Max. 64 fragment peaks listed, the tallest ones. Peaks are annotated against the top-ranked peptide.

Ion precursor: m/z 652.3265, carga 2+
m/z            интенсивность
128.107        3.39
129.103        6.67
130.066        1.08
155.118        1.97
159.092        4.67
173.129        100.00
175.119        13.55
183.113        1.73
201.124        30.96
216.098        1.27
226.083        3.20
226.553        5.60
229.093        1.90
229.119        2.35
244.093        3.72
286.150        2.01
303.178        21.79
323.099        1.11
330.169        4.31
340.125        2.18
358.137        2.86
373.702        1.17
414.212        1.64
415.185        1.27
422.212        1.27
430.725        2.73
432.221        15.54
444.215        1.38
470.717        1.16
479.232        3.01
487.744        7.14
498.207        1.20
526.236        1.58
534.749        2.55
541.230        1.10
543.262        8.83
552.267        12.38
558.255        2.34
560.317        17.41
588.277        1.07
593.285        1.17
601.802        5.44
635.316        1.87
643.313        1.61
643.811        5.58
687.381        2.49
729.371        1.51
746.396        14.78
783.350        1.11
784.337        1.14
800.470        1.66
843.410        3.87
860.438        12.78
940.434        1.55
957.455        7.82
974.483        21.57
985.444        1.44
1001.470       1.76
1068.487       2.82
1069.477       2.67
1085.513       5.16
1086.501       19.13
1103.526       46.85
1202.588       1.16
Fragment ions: y(1) +R 175.119 | y(2) +Q 303.178 | y(3) +E 432.221 | y(4) +K 560.317 | y(5) +W 746.396 | y(5)++ 373.702 | y(6) +N 860.438 | y(6)++ 430.725 | y(7) +N 974.483 | y(7)++ 487.744 | y(8) +E 1103.526 | y(8)++ 552.267 | y(9) +V 1202.588 | y(9)++ 601.802 | b(2) +TV 201.124 | b(3) +E 330.169 | b(5) +NN 558.255 | b(8) +WKE 1001.470 | y(2)-NH3 286.150 | y(3)-H2O 414.212 | y(5)-NH3 729.371 | y(6)-NH3 843.410 | y(6)-NH3++ 422.212 | y(7)-NH3 957.455 | y(7)-NH3++ 479.232 | y(8)-H2O 1085.513 | y(8)-NH3 1086.501 | y(8)-H2O++ 543.262 | y(9)-NH3++ 593.285 | b(2)-H2O 183.113 | b(5)-NH3 541.230 | a(2) 173.129 | p-H2O++ 643.313 | p-NH3++ 643.811 | internal EN-CO 216.098 | internal EN-H2O 226.083 | internal NN 229.093 | internal VE 229.119 | internal EN 244.093 | internal ENN-H2O 340.125 | internal ENN 358.137 | imm. W 159.092
Ranking:
* TVENNWKEQR | 90%
Mods: none
Molecular formula: C55H86N18O19
Theoretical neutral mass: 1302.6317 Da
Error: +5.2 ppm
Source protein: Magnesium transporter MgtE intracellular domain-containing protein (Ferpe_0030, H9U9J9)
Location: 120-129
Measured neutral mass: 1302.638 Da
Order not shown by the fragments: none

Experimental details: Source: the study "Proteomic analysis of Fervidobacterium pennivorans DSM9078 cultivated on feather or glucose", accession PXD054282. Organism of origin: Fervidobacterium pennivorans DSM 9078. Recorded for this sample: strain: DSM 9078; genome: CP003260. Protein cleavage by trypsin. What were the spectra measured on? Orbitrap Exploris 480.